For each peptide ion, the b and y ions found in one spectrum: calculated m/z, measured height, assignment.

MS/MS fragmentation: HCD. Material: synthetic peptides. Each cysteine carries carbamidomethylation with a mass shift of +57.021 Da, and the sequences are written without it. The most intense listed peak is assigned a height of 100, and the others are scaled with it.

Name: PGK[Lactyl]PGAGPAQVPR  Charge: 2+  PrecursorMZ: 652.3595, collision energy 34
155.081   2% b(2)
175.119   5% y(1)
272.172   5% y(2)
334.198   1% y(6)^2+
355.198   40% b(3)
362.709   1% y(7)^2+
371.240   2% y(3)
452.250   2% b(4)
475.264   9% y(10)^2+
499.299   1% y(4)
509.272   1% b(5)
570.336   1% y(5)
575.322   4% y(11)^2+
580.309   2% b(6)
637.330   1% b(7)
667.389   5% y(6)
724.410   10% y(7)
795.447   3% y(8)
805.420   1% b(9)
852.469   9% y(9)
949.521   100% y(10)
1032.547   1% b(11)
1149.637   1% y(11)
1206.659   4% y(12)

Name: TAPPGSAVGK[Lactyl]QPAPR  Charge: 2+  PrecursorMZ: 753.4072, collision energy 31
173.092   1% b(2)
175.119   6% y(1)
270.145   2% b(3)
272.172   1% y(2)
343.209   1% y(3)
367.198   2% b(4)
424.219   1% b(5)
440.262   4% y(4)
511.251   1% b(6)
568.320   1% y(5)
582.288   1% b(7)
618.838   10% y(12)^2+
666.351   1% b(14)^2+
667.365   100% y(13)^2+
681.357   1% b(8)
702.883   1% y(14)^2+
738.378   1% b(9)
768.436   1% y(6)
825.458   7% y(7)
924.526   3% y(8)
995.563   2% y(9)
1139.617   2% y(11)
1236.670   10% y(12)

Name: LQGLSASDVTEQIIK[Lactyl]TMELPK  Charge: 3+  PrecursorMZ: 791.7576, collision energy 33
147.113   57% y(1)
242.150   51% b(2)
244.166   100% y(2)
299.171   34% b(3)
357.250   21% y(3)
516.294   13% y(8)^2+
617.333   20% y(5)
718.380   41% y(6)
772.384   17% b(8)
918.496   37% y(7)
1031.581   62% y(8)

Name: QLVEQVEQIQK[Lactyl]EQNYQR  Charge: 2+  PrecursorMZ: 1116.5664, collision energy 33
175.119   26% y(1)
242.150   45% b(2)
303.178   15% y(2)
341.218   29% b(3)
466.241   19% y(3)
470.261   16% b(4)
580.284   17% y(4)
598.320   17% b(5)
708.342   51% y(5)
837.385   51% y(6)
954.489   8% b(8)
1037.501   57% y(7)
1067.573   17% b(9)
1278.644   75% y(9)
1406.702   53% y(10)
1535.745   100% y(11)
1634.813   57% y(12)
1762.872   23% y(13)
1891.914   13% y(14)
1990.983   11% y(15)

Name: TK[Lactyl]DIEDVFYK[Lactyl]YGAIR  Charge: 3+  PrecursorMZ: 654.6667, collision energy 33
175.119   28% y(1)
288.203   6% y(2)
302.171   17% b(2)
330.166   3% b(5)^2+
359.240   4% y(3)
390.224   4% y(6)^2+
416.262   51% y(4)
417.198   26% b(3)
471.756   4% y(7)^2+
530.282   12% b(4)
579.325   100% y(5)
659.325   7% b(5)
774.352   24% b(6)
779.441   67% y(6)
873.420   13% b(7)
942.504   64% y(7)
1020.488   7% b(8)
1089.573   24% y(8)
1183.552   2% b(9)

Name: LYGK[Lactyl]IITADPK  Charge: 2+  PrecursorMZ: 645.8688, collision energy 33
147.113   12% y(1)
244.166   100% y(2)
277.155   18% b(2)
334.176   3% b(3)
359.193   7% y(3)
430.230   7% y(4)
531.277   22% y(5)
534.292   21% b(4)
589.327   2% y(10)^2+
644.361   32% y(6)
647.376   6% b(5)
757.445   37% y(7)
760.460   1% b(6)
957.562   8% y(8)
1014.583   52% y(9)
1177.646   9% y(10)

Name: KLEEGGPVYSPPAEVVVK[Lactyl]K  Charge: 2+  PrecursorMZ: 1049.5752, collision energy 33
147.113   17% y(1)
347.229   100% y(2)
371.229   13% b(3)
446.297   42% y(3)
500.271   9% b(4)
545.366   23% y(4)
557.293   7% b(5)
579.295   8% b(11)^2+
614.314   22% b(6)
644.434   6% y(5)
663.340   9% b(13)^2+
727.862   29% b(14)^2+
777.396   18% b(15)^2+
810.436   27% b(8)
941.567   13% y(8)
973.499   30% b(9)
985.528   11% y(18)^2+
1038.619   85% y(9)
1060.531   87% b(10)
1125.651   36% y(10)
1157.584   6% b(11)
1288.715   20% y(11)
1325.674   6% b(13)
1454.716   20% b(14)
1484.836   12% y(13)
1553.785   17% b(15)
1598.879   7% y(15)
1652.853   13% b(16)
1751.921   9% b(17)